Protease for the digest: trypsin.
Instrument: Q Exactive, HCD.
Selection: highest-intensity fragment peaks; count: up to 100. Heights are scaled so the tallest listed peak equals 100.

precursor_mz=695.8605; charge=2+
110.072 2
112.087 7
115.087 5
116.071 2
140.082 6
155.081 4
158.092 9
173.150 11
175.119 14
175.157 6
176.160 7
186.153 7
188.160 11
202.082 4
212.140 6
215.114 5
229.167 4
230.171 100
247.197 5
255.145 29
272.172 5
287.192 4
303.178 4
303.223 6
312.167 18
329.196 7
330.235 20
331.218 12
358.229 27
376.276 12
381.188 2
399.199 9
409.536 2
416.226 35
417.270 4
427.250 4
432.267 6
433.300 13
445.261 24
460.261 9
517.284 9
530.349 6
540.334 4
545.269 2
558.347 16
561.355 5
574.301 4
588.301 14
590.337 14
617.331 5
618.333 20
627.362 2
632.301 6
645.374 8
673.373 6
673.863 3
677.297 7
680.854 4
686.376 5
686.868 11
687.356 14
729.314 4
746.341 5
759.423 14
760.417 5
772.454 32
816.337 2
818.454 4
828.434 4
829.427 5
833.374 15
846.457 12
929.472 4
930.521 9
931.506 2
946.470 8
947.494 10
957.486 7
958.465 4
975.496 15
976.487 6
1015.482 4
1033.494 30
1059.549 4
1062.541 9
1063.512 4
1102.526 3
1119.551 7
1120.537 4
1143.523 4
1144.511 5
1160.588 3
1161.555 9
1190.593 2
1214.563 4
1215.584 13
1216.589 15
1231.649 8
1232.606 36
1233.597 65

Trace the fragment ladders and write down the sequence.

With m/z 695.8605 and charge 2+, the precursor has a neutral mass of 1389.706 Da.

Beginning at water plus a proton (19.018), read the y ions from the C-terminus:
y1 175.119: +156.101 = R
y2 272.172: +97.053 = P
y3 329.196: +57.024 = G
y4 416.226: +87.030 = S
y5 545.269: +129.043 = E
y6 632.301: +87.032 = S
y7 746.341: +114.040 = N
y8 833.374: +87.033 = S
y9 946.470: +113.096 = L/I
y10 1033.494: +87.024 = S
Taking the last y ion from MH+ leaves 357.22 = Q with the terminal +229.16

The b series goes from the N-terminus, and its starting value is a proton (1.007):
b1 358.229: +357.222 = Q with the terminal +229.16
b2 445.261: +87.032 = S
b3 558.347: +113.086 = L/I
b4 645.374: +87.027 = S
b5 759.423: +114.049 = N
b6 846.457: +87.034 = S
b7 975.496: +129.039 = E
b8 1062.541: +87.045 = S
b9 1119.551: +57.010 = G
b10 1216.589: +97.038 = P
The whole peptide (MH+ - H2O) lies 156.11 above the last b ion, matching R

[TMT6plex]-QSISNSESGPR is the matched peptide, and its calculated mass is 1389.705 Da. These steps cannot tell L from I.

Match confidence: 99%
Marked peaks: 112.09 (immonium R-NH3) | 155.08 (GP internal) | 158.09 (y1-NH3) | 175.12 (y1) | 202.08 (SN internal) | 230.17 (cleaved tag) | 255.15 (y2-NH3) | 272.17 (y2) | 312.17 (y3-NH3) | 329.20 (y3) | 330.24 (a1) | 358.23 (b1) | 399.20 (y4-NH3) | 416.23 (y4) | 417.27 (a2) | 427.25 (b2-H2O) | 445.26 (b2) | 530.35 (a3) | 540.33 (b3-H2O) | 545.27 (y5) | 558.35 (b3) | 627.36 (b4-H2O) | 632.30 (y6) | 645.37 (b4) | 687.36 (prec-NH3++) | 729.31 (y7-NH3) | 746.34 (y7) | 759.42 (b5) | 818.45 (a6) | 828.43 (b6-H2O) | 829.43 (b6-NH3) | 833.37 (y8) | 846.46 (b6) | 946.47 (y9) | 957.49 (b7-H2O) | 958.47 (b7-NH3) | 975.50 (b7) | 1015.48 (y10-H2O) | 1033.49 (y10) | 1062.54 (b8) | 1102.53 (b9-NH3) | 1119.55 (b9) | 1216.59 (b10)